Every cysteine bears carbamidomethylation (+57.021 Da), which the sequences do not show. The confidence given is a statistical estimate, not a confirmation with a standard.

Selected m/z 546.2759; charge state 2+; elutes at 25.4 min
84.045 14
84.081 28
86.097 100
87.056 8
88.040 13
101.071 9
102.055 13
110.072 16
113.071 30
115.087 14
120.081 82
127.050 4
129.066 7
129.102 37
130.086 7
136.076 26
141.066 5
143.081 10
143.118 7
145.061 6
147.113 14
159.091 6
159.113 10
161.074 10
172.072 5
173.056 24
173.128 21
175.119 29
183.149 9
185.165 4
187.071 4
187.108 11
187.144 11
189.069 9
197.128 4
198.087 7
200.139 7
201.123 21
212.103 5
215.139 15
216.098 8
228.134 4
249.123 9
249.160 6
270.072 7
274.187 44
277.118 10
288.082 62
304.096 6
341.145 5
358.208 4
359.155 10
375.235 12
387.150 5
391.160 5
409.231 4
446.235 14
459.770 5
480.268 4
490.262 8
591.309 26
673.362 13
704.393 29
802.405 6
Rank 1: DGDVLTDTVR selected as M+1 [90%]; else AAFENIGDVR [5%]
Calculated mass: 1089.5302 Da; Explained intensity: 39%; Measured neutral mass: 1090.537 Da (M+1 peak); Stretches of unproven order: D1-G2
Fragment assignments under the best match: {"y1": 175.119, "y2": 274.187, "y3": 375.235, "y4": 490.262, "y5": 591.309, "y6": 704.393, "b2": 173.056, "b3": 288.082, "b4": 387.150, "y3-NH3": 358.208, "b3-H2O": 270.072, "a1": 88.040, "a2": 145.061, "a4": 359.155, "imm(L/I)": 86.097}

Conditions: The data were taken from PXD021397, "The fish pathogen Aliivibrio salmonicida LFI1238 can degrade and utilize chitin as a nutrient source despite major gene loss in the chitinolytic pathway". The material is from Aliivibrio salmonicida LFI1238. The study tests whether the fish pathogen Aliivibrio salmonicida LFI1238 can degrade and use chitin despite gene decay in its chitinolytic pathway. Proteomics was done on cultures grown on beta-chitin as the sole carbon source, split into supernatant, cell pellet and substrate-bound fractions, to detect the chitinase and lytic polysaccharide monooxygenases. The sample: strain: LFI1238; medium: minimal medium with 1% beta-chitin as sole carbon source; time: mid-exponential phase. Proteins were subjected to digestion with trypsin. How were the spectra acquired? On Q Exactive, using HCD.